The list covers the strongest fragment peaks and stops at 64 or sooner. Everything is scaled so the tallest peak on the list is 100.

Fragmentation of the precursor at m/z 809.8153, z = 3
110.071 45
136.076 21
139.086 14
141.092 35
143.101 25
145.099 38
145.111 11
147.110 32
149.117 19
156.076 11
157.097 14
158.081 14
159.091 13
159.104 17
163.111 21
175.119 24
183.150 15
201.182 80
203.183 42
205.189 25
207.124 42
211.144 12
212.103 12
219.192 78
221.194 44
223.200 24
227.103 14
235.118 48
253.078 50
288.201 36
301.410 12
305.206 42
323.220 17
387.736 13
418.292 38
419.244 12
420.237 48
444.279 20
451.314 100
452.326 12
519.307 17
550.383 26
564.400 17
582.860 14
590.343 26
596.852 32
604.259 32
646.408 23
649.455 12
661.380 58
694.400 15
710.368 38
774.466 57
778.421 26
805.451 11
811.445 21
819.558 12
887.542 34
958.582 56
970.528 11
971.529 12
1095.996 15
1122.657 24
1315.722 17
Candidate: (itraq8)-DVAAIIAPHLSTDGLVVK(itraq8)
Confidence: very high, 99%
Modifications: an iTRAQ 8-plex tag on the N-terminus and an iTRAQ 8-plex tag on K18; Formula: C96[13C]14H187N27[15N]2O31; Monoisotopic mass: 2426.4358 Da; Precursor mass error: -4.8 ppm; Share of listed intensity explained: 30%; Bonds covered: 13 of 17; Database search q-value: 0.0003; Precursor neutral mass: 2426.424 Da; Order not shown by the fragments: P8-H9, S11-D13, G14-L15
Assignments: 451.31 (y1), 550.38 (y2), 649.46 (y3), 819.56 (y5), 1122.66 (y8), 420.24 (b1), 519.31 (b2), 590.34 (b3), 661.38 (b4), 774.47 (b5), 887.54 (b6), 958.58 (b7), 596.85 (b9^2), 110.07 (H immonium)

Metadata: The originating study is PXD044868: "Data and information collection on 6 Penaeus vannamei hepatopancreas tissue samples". The sample was taken from Penaeus vannamei. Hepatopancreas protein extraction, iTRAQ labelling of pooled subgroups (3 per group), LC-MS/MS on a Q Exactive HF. Experimental condition: material: hepatopancreas; treatment: white spot syndrome virus infection; time: 12 h post infection. Protein digestion was performed with trypsin. The mass spectrometer used for acquisition was Q Exactive HF.